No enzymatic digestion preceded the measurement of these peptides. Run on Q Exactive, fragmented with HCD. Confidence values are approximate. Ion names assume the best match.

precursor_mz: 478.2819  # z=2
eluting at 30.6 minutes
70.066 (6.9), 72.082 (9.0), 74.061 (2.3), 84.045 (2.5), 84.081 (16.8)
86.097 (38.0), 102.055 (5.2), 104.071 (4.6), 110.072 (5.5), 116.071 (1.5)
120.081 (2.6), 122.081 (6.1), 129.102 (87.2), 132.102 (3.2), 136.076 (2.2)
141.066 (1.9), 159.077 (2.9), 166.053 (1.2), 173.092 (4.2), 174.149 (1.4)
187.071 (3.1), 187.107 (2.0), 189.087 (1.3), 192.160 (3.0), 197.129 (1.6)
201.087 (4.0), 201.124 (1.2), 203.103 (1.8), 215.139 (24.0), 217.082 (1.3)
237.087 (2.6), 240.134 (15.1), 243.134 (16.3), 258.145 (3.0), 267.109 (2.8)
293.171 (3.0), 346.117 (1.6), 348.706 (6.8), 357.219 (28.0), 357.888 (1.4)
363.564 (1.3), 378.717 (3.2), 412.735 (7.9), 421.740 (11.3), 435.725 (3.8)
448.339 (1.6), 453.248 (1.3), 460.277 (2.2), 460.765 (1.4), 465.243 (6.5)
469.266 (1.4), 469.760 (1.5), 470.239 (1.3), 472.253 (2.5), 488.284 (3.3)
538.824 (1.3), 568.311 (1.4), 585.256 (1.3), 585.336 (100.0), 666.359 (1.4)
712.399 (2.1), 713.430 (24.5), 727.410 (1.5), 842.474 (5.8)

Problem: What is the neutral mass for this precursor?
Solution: Applying (m/z − 1.00728) × 2 yields 954.549 Da.

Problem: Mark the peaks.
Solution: 132.10 y1 +L, 488.28 y4 +ARE, 585.34 y5 +P, 293.17 y5(2+), 713.43 y6 +K, 357.22 y6(2+), 842.47 y7 +E, 421.74 y7(2+), 243.13 b2 +LE, 412.74 b7(2+), 568.31 y5-NH3, 348.71 y6-NH3(2+), 215.14 a2, 240.13 EK-H2O internal, 258.15 EK internal, 70.07 immonium P, 84.05 immonium E-H2O, 84.08 immonium K-NH3, 86.10 immonium L/I, 102.06 immonium E

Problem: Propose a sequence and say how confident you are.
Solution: LEKPAREL (99%)